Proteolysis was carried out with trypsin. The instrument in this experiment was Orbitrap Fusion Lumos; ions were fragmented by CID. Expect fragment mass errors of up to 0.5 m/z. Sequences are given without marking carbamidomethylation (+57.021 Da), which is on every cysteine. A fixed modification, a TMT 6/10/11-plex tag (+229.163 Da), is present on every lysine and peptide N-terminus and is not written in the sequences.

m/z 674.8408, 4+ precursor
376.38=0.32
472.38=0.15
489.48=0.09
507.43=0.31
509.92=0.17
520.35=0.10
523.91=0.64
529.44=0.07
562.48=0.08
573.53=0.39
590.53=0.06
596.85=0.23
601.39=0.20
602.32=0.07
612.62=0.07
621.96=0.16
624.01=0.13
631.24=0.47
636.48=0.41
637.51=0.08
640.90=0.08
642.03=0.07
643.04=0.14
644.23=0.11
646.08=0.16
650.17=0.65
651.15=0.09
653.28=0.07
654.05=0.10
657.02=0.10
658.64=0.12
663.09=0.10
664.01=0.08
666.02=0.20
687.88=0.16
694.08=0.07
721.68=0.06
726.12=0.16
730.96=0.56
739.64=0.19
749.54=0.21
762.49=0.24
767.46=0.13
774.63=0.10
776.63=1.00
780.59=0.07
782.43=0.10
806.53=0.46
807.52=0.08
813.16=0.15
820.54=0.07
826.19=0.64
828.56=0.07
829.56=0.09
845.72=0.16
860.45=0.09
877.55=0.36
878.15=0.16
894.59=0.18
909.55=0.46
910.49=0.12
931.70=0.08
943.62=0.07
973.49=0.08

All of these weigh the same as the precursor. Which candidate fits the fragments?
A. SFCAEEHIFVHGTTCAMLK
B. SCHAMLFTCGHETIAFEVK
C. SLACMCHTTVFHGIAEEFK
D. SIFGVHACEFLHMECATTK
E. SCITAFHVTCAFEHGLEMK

The answer is SCITAFHVTCAFEHGLEMK, option E. Matching the b and y ions to the spectrum gives 6 for A, 4 for B, 4 for C, 5 for D and 27 for E.

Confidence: near certain, 99%
Explained peaks:
y1+: 376.38
y6++: 472.38
y2+: 507.43
b7++: 523.91
a3+: 562.48
b8++: 573.53
b3+: 590.53
b9++: 624.01
b14+++: 631.24
y3+: 636.48
y3+ M+1: 637.51
y9++ or y14+++: 646.08
b15+++: 650.17
y10++: 726.12
b11++: 739.64
y4+: 749.54
b5+: 762.49
y11++: 776.63
y5+: 806.53
y5+ M+1: 807.52
b12++: 813.16
y12++: 826.19
b13++: 877.55
y13++: 894.59
b6+: 909.55
b6+ M+1: 910.49
y6+: 943.62